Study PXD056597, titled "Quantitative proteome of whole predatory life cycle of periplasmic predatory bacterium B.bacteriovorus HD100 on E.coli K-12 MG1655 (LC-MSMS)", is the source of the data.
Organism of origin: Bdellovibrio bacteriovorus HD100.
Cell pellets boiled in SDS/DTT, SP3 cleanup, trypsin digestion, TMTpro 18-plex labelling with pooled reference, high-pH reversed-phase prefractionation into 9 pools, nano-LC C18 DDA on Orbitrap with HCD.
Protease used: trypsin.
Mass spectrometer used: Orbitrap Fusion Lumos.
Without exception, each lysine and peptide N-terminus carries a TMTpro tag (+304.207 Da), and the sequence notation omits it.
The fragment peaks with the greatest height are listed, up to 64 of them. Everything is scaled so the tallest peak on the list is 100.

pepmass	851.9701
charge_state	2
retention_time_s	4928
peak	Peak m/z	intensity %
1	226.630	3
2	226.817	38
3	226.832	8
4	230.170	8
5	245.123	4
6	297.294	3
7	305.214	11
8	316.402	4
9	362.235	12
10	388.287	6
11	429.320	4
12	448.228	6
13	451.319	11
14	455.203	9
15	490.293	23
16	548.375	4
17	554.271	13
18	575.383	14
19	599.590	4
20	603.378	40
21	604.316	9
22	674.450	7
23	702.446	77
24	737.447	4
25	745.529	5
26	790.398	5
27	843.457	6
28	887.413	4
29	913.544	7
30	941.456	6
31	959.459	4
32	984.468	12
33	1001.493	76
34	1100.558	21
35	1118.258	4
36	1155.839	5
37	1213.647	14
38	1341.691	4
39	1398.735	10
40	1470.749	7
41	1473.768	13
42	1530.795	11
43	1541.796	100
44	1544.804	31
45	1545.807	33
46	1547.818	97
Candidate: GQLVPNWGVWSR
Probability correct: 0.99
PTMs: only the fixed ones
Chemical formula: C73[13C]7H120N20[15N]2O19
Precursor mass error: -1.1 ppm
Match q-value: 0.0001
From protein: Putative lysophosphatidic acid acyltransferase (Bd1844, Q6MM04)
Location: 194-205
Measured neutral mass: 1701.926 Da
Marked peaks: 245.123: y2-NH3, 305.214: tag ion, 362.235: b1, 448.228: y3, 455.203: int PNWG, 490.293: b2, 554.271: int PNWGV, 575.383: a3, 603.378: b3, 604.316: y5, 674.450: a4, 702.446: b4, 790.398: y6, 843.457: parent-NH3++, 887.413: y7-NH3, 913.544: b6, 984.468: y8-NH3, 1001.493: y8, 1100.558: y9, 1213.647: y10, 1341.691: y11